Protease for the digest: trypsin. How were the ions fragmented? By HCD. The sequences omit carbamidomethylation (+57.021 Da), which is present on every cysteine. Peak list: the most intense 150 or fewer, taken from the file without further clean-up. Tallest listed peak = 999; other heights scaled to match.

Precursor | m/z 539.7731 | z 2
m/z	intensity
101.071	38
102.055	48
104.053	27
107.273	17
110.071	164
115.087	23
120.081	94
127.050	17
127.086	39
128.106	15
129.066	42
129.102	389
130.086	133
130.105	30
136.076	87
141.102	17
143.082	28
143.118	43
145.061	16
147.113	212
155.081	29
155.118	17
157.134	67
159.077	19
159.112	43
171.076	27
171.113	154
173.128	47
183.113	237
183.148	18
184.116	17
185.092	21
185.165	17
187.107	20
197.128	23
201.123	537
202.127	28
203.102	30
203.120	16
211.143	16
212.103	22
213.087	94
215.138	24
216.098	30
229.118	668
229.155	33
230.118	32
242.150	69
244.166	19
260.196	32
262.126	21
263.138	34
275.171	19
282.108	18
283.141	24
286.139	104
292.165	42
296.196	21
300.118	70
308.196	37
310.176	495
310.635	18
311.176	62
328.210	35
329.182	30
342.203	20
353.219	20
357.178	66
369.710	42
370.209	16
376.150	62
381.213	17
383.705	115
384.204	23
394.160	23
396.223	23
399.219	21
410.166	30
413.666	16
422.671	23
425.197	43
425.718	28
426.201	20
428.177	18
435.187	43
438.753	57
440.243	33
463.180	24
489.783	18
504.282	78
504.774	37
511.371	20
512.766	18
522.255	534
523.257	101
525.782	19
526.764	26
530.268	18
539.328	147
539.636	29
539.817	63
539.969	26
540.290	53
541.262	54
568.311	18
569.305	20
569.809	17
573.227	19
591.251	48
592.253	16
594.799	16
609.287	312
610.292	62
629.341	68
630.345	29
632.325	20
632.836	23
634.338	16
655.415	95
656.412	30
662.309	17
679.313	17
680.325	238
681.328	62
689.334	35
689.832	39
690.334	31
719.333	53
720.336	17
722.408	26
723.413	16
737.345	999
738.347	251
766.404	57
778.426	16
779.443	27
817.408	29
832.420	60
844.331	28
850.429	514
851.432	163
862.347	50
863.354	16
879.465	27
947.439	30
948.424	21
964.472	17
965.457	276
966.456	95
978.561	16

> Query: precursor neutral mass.
M = (m/z − 1.00728) × 2 = 1077.532 Da.

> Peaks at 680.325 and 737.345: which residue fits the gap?
The step is 57.020; glycine (G) has residue mass 57.021 and matches it.

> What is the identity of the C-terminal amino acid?
The residue is lysine (K).

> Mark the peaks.
y1 (147.11); y2 (310.18); y4 (522.26); y5 (609.29); y6 (680.33); y7 (737.35); y8 (850.43); y8^2 (425.72); y9 (965.46); b2 (229.12); b3 (342.20); b4 (399.22); y1-H2O (129.10); y1-NH3 (130.09); y2-H2O (292.17); y6-H2O (662.31); y7-H2O (719.33); y8-H2O (832.42); y9-H2O (947.44); y9-NH3 (948.42); b4-H2O (381.21); a2 (201.12); int(GA-CO) (101.07); int(GA) (129.07); int(LG-CO) (143.12); int(AS) (159.08); int(LG) (171.11); int(SP) (185.09); int(PD) (213.09); int(GAS) (216.10); int(LGA) (242.15); int(SPD-H2O) (282.11); int(DLG) (286.14); int(SPD) (300.12); int(LGAS) (329.18); int(DLGA) (357.18); int(PDY) (376.15); int(SPDY) (463.18); imm. Y (136.08); y1-H2O 13C (130.11); a2 13C (202.13); y2 13C (311.18); y4 13C (523.26); y5 13C (610.29); y6 13C (681.33); y7-H2O 13C (720.34); y7 13C (738.35); y8 13C (851.43); y9 13C (966.46)

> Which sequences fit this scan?
LDLGASPDYK (99%)

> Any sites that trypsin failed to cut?
No.

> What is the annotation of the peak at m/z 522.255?
At m/z 522.255 the ion is y4, which denotes the last 4 residues (PDYK), charge 1+.

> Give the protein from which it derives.
SH3 and multiple ankyrin repeat domains protein 3 (SHANK3, Q9BYB0), residues 278 to 287.